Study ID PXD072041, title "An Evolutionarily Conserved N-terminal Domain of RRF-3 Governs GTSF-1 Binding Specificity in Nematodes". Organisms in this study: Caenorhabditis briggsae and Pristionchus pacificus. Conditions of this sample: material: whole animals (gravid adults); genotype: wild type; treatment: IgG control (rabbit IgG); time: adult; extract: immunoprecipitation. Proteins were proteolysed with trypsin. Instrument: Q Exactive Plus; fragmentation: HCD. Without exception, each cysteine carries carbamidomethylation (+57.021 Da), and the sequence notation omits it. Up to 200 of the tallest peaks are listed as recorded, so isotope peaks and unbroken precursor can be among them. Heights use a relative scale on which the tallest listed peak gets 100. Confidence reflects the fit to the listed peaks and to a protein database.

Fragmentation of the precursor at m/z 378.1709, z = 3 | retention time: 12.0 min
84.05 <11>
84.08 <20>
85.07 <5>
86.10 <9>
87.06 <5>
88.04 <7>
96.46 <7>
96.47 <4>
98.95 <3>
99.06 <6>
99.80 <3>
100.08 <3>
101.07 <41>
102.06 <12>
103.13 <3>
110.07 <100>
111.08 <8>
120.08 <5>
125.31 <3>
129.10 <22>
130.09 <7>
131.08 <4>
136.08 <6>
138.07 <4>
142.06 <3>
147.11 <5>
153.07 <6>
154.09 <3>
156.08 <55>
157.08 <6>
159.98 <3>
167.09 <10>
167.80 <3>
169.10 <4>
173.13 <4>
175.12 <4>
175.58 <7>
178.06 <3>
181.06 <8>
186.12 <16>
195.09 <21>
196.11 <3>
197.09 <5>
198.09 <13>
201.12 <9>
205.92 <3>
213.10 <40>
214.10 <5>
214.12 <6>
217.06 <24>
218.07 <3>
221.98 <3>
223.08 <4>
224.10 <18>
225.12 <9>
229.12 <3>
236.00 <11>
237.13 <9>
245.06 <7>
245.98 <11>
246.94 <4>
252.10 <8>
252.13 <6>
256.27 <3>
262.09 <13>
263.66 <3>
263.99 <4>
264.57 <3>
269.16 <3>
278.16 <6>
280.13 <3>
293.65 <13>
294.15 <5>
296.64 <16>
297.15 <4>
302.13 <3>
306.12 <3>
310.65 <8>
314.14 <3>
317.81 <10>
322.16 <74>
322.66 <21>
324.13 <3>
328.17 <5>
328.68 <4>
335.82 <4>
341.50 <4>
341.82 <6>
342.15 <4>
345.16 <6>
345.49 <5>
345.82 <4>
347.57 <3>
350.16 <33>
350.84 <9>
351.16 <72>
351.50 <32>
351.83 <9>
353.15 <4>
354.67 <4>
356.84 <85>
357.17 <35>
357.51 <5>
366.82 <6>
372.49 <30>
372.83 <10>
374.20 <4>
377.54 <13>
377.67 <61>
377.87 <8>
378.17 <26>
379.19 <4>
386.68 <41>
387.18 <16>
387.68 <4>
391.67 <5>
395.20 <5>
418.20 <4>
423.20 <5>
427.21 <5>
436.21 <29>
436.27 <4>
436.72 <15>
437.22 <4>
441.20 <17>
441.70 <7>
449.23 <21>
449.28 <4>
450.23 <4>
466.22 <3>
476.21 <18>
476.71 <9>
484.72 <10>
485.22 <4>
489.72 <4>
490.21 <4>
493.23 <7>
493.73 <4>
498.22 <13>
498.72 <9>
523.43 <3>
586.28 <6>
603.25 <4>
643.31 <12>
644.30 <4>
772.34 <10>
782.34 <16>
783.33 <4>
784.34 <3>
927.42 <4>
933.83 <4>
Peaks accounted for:
156.08	y1 +H
213.10	y2 +G
350.16	y3 +H
175.58	y3^2+
449.23	y4 +V
225.12	y4^2+
586.28	y5 +H
293.65	y5^2+
643.31	y6 +G
322.16	y6^2+
772.34	y7 +E
386.68	y7^2+
436.21	y8^2+ +V
493.23	y9^2+ +N
262.09	b2 +M(ox)N
138.07	y1-H2O
195.09	y2-H2O
427.21	y8-H2O^2+
484.72	y9-NH3^2+
198.09	b2-CH4SO
245.06	b2-NH3
297.15	b3-CH4SO
356.84	prec-CH4SO^3+
372.49	prec-NH3^3+
378.17	prec^3+
186.12	internal-NV-CO
201.12	internal-VE-CO
214.12	internal-NV
229.12	internal-VE
237.13	internal-HV
306.12	internal-EGH-H2O
324.13	internal-EGH
84.05	E-H2O immonium
87.06	N immonium
102.06	E immonium
110.07	H immonium
111.08	H immonium M+1
157.08	y1 M+1
214.10	y2 M+1
294.15	y5^2+ M+1
322.66	y6^2+ M+1
357.17	prec-CH4SO^3+ M+1
357.51	prec-CH4SO^3+ M+2
372.83	prec-NH3^3+ M+1
387.18	y7^2+ M+1
387.68	y7^2+ M+2
436.72	y8^2+ M+1
437.22	y8^2+ M+2
450.23	y4 M+1
485.22	y9-NH3^2+ M+1
493.73	y9^2+ M+1
Possible peptides:
* M(ox)NVEGHVHGH | almost certain
Modifications: oxidation on M1 | Matched intensity: 52% | Residues whose order the peaks leave open: none